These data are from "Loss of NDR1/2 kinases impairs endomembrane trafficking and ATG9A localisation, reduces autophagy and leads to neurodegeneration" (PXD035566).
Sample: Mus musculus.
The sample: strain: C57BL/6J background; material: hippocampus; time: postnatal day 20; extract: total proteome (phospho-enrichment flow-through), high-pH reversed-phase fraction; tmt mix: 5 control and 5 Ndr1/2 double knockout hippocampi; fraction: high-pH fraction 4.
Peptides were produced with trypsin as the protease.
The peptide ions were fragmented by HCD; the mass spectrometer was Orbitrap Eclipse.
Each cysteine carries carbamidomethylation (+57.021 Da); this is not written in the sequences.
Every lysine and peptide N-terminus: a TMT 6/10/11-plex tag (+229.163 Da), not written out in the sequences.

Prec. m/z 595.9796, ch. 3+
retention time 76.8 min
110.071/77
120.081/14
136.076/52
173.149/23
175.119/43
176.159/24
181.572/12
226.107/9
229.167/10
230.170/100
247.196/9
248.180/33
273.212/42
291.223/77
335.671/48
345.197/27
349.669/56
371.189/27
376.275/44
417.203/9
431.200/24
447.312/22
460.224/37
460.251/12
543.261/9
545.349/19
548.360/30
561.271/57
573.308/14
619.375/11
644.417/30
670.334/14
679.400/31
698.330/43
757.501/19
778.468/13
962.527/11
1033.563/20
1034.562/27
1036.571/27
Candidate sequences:
#1 DDTHYFVMTAK 99%
Molecular formula: C75[13C]8H126N16[15N]2O23S; Calculated monoisotopic mass: 1784.9173 Da; Mass error: -0.2 ppm; Share of listed intensity explained: 54%; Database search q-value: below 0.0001; Species: Mus musculus; Residues whose order the peaks leave open: none
Identified fragments:
110.071/77 (Imm-H)
120.081/14 (Imm-F)
136.076/52 (Imm-Y)
173.149/23 (?)
175.119/43 (?)
176.159/24 (?)
181.572/12 (?)
226.107/9 (?)
229.167/10 (?)
230.170/100 (whole tag)
247.196/9 (?)
248.180/33 (?)
273.212/42 (?)
291.223/77 (?)
335.671/48 (?)
345.197/27 (b1)
349.669/56 (b4^2+)
371.189/27 (?)
376.275/44 (y1)
417.203/9 (?)
431.200/24 (b5^2+)
447.312/22 (y2)
460.224/37 (b2)
460.251/12 (?)
543.261/9 (b3-18)
545.349/19 (?)
548.360/30 (y3)
561.271/57 (b3)
573.308/14 (?)
619.375/11 (?)
644.417/30 (?)
670.334/14 (a4)
679.400/31 (y4)
698.330/43 (b4)
757.501/19 (?)
778.468/13 (y5)
962.527/11 (?)
1033.563/20 (?)
1034.562/27 (?)
1036.571/27 (?)